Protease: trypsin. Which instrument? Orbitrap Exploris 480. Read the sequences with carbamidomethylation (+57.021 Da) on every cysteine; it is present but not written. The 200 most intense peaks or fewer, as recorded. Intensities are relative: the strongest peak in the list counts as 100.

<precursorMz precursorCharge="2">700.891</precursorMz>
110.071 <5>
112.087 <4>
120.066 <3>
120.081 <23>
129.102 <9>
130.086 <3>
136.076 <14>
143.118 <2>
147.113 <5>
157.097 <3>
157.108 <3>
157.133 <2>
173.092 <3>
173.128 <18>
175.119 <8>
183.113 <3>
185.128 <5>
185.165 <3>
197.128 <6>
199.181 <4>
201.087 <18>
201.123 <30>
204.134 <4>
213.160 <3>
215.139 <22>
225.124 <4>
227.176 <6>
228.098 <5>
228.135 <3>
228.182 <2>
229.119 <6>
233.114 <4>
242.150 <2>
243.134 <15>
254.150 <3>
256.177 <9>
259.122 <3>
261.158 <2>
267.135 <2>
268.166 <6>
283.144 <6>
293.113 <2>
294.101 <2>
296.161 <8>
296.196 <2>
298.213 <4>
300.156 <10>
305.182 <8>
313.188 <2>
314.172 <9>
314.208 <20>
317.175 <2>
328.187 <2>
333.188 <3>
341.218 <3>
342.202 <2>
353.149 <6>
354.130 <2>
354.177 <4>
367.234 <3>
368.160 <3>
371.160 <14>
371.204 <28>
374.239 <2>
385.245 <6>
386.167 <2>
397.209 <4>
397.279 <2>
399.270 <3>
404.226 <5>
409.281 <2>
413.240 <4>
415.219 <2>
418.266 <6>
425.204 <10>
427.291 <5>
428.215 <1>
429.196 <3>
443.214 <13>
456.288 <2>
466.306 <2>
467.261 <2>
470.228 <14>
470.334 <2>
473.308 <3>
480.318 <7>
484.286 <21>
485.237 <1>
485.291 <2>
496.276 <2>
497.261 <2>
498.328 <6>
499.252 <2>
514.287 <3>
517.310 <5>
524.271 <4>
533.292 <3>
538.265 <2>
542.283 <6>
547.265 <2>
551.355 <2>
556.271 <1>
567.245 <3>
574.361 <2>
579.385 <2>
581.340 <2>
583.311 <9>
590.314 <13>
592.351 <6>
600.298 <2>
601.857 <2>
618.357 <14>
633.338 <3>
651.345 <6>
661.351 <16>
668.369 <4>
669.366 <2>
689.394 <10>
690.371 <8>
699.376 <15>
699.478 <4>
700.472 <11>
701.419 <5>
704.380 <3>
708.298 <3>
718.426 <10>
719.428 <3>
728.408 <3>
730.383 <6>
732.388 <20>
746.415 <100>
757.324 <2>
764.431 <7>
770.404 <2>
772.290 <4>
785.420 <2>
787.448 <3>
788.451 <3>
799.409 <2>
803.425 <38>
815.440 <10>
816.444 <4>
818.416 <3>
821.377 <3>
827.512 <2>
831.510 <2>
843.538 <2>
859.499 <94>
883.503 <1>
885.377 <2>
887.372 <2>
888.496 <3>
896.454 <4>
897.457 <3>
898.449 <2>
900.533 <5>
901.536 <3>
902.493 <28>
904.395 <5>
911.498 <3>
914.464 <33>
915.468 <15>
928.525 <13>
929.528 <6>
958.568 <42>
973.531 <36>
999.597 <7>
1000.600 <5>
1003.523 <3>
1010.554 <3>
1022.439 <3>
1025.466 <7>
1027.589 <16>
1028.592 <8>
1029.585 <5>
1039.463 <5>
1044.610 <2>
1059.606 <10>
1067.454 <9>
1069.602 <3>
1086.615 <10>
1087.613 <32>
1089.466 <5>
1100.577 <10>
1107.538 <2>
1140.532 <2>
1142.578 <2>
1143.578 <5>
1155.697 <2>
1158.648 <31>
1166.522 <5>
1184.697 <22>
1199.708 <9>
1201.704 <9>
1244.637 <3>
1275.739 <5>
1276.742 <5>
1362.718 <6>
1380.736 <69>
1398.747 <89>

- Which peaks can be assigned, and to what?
  y(1) +R	175.12
y(3) +GT	333.19
y(4) +A	404.23
y(5) +L	517.31
y(6) +T	618.36
y(7) +A	689.39
y(8) +G	746.42
y(9) +L	859.50
y(10) +V	958.57
y(11) +E	1087.61
y(12) +A	1158.65
b(2) +EL	243.13
b(3) +A	314.17
b(4) +E	443.21
b(5) +V	542.28
y(1)-H2O	157.11
y(8)-H2O	728.41
y(11)-H2O	1069.60
b(2)-H2O	225.12
b(3)-H2O	296.16
b(4)-H2O	425.20
b(5)-H2O	524.27
a(2)	215.14
a(4)	415.22
a(5)	514.29
int. LGA	242.15
int. AEV	300.16
int. VLGA	341.22
int. EVL	342.20
int. LAEV	413.24
imm R-NH3	112.09

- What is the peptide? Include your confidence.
  * ELAEVLGATLAGTR, firm

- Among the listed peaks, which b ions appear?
  b2, b3, b4 and b5.

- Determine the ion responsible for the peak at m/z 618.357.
  The signal at m/z 618.357 corresponds to y(6), namely the last 6 residues (TLAGTR), charge 1+.

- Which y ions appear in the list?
  y1, y3, y4, y5, y6, y7, y8, y9, y10, y11 and y12.